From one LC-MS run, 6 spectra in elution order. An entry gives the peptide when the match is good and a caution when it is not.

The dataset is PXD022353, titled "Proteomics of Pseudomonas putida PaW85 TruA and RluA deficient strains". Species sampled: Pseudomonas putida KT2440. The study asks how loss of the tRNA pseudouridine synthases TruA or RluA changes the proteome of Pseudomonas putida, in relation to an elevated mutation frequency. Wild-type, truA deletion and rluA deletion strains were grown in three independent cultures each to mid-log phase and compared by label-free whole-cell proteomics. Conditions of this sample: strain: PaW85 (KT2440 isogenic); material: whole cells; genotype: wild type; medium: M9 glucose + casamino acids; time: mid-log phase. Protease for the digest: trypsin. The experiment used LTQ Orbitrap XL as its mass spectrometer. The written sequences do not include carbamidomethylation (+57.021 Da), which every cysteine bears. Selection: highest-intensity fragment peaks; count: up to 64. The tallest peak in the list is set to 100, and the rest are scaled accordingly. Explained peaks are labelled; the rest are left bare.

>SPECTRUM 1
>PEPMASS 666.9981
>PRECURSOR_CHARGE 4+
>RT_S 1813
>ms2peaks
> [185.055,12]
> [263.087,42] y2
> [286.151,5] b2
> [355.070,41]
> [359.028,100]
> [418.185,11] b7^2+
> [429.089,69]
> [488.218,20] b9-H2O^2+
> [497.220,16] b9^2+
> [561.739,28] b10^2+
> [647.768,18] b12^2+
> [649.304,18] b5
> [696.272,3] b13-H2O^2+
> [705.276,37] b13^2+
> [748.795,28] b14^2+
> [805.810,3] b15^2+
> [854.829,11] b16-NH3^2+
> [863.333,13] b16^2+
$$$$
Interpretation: ERPEHADSAEGDDSNDSDSSDNADE at M+1
Assignment confidence: 75%
Also possible: ERPEHAESADGDDSNDSDSSDNADE at M+1 - 15%

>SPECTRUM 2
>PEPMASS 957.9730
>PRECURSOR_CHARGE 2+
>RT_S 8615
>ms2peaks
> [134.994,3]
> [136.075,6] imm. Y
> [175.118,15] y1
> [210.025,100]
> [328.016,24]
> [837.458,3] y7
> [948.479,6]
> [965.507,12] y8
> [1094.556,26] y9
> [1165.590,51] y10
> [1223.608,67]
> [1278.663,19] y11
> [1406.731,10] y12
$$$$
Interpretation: GASYEQLAEQTTANFKR at M+1
Assignment confidence: 90%
Organism: Pseudomonas putida; Order not shown by the fragments: G1-E5, T11-K16

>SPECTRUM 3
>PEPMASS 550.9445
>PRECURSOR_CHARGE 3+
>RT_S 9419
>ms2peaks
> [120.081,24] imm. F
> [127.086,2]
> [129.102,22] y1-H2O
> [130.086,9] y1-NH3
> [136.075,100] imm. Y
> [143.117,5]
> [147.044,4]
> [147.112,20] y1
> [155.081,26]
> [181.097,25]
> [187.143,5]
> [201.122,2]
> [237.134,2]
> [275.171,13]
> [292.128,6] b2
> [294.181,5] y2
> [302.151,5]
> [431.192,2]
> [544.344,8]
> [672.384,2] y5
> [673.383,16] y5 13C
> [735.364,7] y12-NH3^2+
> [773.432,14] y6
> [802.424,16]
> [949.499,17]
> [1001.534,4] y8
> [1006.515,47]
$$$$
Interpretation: YQEDLDITHQLFK at M+1
Assignment confidence: 99%
Organism: Pseudomonas putida; Order not shown by the fragments: Y1-Q2, E3-L5, D6-I7, H9-L11

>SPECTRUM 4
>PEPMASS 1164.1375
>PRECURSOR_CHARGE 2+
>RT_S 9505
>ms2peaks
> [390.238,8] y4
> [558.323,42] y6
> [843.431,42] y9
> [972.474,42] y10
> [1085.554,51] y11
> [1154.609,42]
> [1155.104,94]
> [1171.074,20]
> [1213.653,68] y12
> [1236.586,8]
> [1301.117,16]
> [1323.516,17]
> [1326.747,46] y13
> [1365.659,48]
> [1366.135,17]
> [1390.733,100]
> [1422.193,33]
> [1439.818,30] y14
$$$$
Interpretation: IAGETSNTLLLKLEGNNPAGSVK at M+1
Assignment confidence: 45%
Also possible: LAGETSNTLLLKLEGNNPAGSVK at M+1 - 45%

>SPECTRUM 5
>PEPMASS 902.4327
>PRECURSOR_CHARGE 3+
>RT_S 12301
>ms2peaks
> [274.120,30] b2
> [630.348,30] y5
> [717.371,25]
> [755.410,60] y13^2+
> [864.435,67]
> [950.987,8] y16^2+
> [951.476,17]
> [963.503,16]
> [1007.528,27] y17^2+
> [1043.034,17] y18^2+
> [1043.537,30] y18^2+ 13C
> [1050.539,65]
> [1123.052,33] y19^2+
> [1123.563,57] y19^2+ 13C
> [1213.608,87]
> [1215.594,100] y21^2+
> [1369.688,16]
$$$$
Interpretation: ICGQCALEFDLRPLPGMDVDQLR at M+2
Assignment confidence: 85%
Also possible: ICGQ[Deamidated]CALEFDLRPLPGMDVDQLR at M+1 - 5%
Organism: Pseudomonas putida; Order not shown by the fragments: I1-C2, G3-Q4, E8-D10, L11-D18, V19-R23

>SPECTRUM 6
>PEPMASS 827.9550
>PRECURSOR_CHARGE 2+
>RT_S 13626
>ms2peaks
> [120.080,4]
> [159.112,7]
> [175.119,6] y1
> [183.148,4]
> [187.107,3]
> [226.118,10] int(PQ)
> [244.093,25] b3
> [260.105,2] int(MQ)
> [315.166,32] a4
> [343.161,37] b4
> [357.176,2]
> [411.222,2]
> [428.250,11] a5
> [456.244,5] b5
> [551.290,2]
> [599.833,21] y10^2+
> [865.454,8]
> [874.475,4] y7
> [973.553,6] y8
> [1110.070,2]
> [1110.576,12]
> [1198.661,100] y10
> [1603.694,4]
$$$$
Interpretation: AGDVIPQVMQVVLER at M+1
Assignment confidence: 65%
Also possible: AGDVIPQVMQVVIER at M+1 - 25%